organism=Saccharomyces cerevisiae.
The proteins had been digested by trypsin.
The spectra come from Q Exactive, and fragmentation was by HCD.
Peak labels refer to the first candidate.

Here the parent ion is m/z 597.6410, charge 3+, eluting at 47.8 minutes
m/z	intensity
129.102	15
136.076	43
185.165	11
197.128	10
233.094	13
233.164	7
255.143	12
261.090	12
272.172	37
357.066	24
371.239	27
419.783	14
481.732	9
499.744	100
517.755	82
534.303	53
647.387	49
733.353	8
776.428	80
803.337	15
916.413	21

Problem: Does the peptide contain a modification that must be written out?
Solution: No, nothing to report.

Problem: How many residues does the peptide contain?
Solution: It has 15 residues.

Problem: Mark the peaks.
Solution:
immonium Y	136.076
internal VP	197.128
a2	233.094
y2-NH3	255.143
b2	261.090
y2	272.172
y3	371.239
y4	534.303
y5	647.387
y6	776.428
b7	803.337
b8	916.413

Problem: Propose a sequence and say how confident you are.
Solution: {"MENDKGQLVELYVPR": "99%"}

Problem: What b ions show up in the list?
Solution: b2, b7 and b8.